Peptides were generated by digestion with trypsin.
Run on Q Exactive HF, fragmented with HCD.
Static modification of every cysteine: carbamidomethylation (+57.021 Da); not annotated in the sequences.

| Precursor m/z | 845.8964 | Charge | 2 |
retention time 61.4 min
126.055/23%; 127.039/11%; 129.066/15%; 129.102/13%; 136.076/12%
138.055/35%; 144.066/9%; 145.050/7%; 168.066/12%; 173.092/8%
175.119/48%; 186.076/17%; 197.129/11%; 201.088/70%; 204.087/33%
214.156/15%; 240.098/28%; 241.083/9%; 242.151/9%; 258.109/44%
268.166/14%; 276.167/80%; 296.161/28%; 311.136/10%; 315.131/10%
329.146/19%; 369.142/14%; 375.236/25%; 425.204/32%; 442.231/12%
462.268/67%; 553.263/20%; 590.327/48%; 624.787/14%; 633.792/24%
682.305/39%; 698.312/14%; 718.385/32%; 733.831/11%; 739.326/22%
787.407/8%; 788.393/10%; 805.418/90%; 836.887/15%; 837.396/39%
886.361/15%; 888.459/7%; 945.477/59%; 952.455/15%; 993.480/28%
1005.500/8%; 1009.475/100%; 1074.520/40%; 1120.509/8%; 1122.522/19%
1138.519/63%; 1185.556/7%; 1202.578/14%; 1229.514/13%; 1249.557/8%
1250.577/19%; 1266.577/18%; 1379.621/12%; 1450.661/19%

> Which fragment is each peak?
y9 1009.475
y7 805.418
y2 276.167
internal AE 201.088
y4 462.268
y10 1138.519
y9-CH4SO 945.477
y1 175.119
y5 590.327
internal EQ 258.109
y10-CH4SO 1074.520
b6 682.305
b4 425.204
y6 718.385
internal EQ-H2O 240.098
b3 296.161
y3 375.236
y11++ 633.792
b7 739.326
b5 553.263
internal AEQ 329.146
y11 1266.577
p-H2O++ 836.887
y8 952.455
b8 886.361
y11-H2O++ 624.787
a3 268.166
y12++ 698.312
y11-CH4SO 1202.578
b11 1229.514
internal LAEQ 442.231
y13++ 733.831
a2 197.129
y7-NH3 788.393
internal AEQ-H2O 311.136
internal QEG 315.131
y11-NH3 1249.557
internal AE-CO 173.092
y7-H2O 787.407
y10-H2O 1120.509
y8-CH4SO 888.459

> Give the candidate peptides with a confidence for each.
[-17.0265]-QLAEQEGM[+15.9949]SQQSVTR (prob. 99%)

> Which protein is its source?
Paramyosin (100174848, B3VTP0), residues 807 to 821 (other genes whose proteins hold it: 1).

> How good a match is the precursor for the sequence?
Calc. m/z 845.8887, error +9.1 ppm.